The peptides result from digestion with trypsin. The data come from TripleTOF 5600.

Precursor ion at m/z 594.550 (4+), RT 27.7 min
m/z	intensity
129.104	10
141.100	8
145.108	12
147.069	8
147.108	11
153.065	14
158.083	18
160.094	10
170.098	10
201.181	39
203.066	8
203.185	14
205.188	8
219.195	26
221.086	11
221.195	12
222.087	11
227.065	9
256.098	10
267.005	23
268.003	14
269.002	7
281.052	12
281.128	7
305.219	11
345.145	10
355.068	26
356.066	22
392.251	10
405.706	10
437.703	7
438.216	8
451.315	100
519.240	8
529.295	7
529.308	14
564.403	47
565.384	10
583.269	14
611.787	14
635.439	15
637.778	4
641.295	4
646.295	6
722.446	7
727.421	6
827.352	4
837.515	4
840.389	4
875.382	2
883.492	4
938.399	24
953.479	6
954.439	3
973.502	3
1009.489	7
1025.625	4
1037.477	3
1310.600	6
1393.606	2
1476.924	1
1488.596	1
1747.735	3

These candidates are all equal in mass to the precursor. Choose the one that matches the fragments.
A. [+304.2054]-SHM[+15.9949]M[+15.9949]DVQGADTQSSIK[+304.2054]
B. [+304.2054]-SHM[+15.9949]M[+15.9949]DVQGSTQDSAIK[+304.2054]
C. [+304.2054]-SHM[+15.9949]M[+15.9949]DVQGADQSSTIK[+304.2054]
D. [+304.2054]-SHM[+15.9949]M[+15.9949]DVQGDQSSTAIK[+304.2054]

Candidate B. Compare the matched b and y ions: 9 for A, 12 for B, 9 for C and 10 for D.

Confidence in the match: near certain
Peak labels: y1 = 451.315, y2 = 564.403, b5 = 938.399, y3 = 635.439, b2 = 529.308, b7 2+ = 583.269, b8 2+ = 611.787, b1 = 392.251, b6 2+ = 519.240, b9-H2O 2+ = 646.295, y5 = 837.515, b12 2+ = 827.352, b15-NH3 2+ = 954.439, b6 = 1037.477, b10-NH3 = 1393.606